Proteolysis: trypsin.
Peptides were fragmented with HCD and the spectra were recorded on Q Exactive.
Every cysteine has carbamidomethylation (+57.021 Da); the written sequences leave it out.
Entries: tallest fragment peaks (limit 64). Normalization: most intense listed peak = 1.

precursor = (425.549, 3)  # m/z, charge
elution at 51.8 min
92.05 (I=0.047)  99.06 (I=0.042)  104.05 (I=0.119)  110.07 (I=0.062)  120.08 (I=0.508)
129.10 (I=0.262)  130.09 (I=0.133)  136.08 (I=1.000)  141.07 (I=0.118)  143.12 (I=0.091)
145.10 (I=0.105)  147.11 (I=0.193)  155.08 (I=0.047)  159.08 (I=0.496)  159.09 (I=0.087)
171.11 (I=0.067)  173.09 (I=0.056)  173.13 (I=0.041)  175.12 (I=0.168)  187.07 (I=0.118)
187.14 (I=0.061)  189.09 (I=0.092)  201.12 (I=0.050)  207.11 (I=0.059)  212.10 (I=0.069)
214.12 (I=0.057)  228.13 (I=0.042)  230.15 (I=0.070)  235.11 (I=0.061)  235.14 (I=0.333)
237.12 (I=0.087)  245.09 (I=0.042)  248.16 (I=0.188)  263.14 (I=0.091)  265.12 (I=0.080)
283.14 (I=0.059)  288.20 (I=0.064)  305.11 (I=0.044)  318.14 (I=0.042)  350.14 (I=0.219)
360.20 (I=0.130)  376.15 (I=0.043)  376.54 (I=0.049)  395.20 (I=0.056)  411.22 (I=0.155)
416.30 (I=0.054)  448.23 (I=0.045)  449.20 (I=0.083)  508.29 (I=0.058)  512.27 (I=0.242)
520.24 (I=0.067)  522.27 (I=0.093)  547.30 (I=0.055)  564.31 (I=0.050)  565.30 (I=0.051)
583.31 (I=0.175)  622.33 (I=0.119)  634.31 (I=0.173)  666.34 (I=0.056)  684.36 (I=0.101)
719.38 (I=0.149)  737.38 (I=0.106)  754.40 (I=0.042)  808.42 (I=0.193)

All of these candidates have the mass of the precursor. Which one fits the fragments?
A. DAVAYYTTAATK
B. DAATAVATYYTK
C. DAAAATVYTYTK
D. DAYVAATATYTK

DAYVAATATYTK, labeled D. Per candidate, the matched b and y ions number 4 for A, 4 for B, 5 for C and 10 for D.

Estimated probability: 0.99
Labelled peaks:
y1-H2O: 129.10
y1-NH3: 130.09
immonium Y: 136.08
internal VA-CO: 143.12
internal AT-CO: 145.10
y1: 147.11
internal AT-H2O: 155.08
a2: 159.08
internal VA: 171.11
internal AT: 173.09
b2: 187.07
internal AY-CO: 207.11
y2-H2O: 230.15
internal AY: 235.11
internal YV-CO: 235.14
internal TY-CO: 237.12
y2: 248.16
internal YV: 263.14
internal TY: 265.12
b3: 350.14
y3: 411.22
b4: 449.20
y4: 512.27
b5: 520.24
y5-H2O: 565.30
y5: 583.31
y6-H2O: 666.34
y6: 684.36
y7-H2O: 737.38
y8-H2O: 808.42